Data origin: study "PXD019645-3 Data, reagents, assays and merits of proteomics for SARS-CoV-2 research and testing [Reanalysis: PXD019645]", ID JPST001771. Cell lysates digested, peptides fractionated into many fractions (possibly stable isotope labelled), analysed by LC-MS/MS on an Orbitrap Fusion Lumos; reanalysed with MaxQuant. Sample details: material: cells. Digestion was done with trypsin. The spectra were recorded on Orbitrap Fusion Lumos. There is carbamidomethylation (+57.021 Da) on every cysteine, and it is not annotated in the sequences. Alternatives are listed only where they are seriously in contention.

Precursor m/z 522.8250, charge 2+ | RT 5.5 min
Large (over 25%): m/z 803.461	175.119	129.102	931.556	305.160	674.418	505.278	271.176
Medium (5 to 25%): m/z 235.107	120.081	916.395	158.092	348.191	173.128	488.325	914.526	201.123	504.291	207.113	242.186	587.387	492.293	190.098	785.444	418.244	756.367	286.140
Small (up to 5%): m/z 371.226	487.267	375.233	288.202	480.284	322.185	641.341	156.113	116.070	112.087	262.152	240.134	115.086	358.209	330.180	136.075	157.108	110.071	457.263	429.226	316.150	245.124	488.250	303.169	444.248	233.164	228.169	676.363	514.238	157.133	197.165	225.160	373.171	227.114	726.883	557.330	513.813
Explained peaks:
112.09 → imm R-NH3
157.11 → y_1-H2O
158.09 → y_1-NH3
173.13 → IS-CO internal
175.12 → y_1
201.12 → IS internal
225.16 → b_2-NH3
242.19 → b_2
245.12 → y_2-NH3
262.15 → y_2
316.15 → ESV internal
358.21 → y_3-NH3
371.23 → b_3
375.23 → y_3
444.25 → KESV internal
513.81 → parent-H2O 2+
557.33 → b_5
587.39 → y_5
674.42 → y_6
785.44 → y_7-H2O
803.46 → y_7
914.53 → y_8-NH3
931.56 → y_8
Peptide call: IKESVIISR
Reliability: 99%
Molecular formula: C46H85N13O14
Mass error: +1.5 ppm
Measured neutral mass: 1043.635 Da